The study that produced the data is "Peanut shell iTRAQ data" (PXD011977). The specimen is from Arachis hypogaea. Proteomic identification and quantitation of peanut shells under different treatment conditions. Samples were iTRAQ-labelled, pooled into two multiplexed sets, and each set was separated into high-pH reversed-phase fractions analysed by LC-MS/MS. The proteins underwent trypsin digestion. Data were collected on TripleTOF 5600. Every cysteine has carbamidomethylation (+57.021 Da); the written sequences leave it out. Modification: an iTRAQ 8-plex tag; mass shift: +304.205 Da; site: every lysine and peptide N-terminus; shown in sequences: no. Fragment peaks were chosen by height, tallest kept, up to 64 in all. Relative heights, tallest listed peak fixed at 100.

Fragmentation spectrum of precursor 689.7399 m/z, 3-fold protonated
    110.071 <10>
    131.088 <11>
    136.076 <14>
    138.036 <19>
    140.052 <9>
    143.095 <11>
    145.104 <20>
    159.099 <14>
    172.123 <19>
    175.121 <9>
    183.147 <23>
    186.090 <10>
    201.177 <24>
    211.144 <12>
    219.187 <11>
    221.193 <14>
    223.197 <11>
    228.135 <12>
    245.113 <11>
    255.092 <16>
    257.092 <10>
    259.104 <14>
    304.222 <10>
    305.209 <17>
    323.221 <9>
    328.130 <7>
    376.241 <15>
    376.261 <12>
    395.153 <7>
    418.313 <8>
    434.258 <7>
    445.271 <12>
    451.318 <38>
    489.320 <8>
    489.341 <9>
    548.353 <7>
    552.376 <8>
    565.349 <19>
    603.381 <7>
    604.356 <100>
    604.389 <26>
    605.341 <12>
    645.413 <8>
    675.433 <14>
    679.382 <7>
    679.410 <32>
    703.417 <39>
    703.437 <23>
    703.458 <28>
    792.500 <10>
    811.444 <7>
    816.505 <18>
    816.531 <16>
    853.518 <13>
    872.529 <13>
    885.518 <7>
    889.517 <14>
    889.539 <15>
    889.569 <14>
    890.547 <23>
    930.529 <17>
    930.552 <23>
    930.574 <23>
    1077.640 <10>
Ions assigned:
y1 +K 451.318
y3 +NN 679.410
y4 +L 792.500
y5 +P 889.539
y5²⁺ 445.271
b2 +AI 489.341
b3 +D 604.356
b4 +V 703.437
b5 +L 816.505
b6 +N 930.552
b7 +F 1077.640
y5-NH3 872.529
a4 675.433
Top candidate: AIDVLNFTPLNNK [50%] or ALDVLNFTPLNNK [50%]
The I/L forms fit the peaks equally well.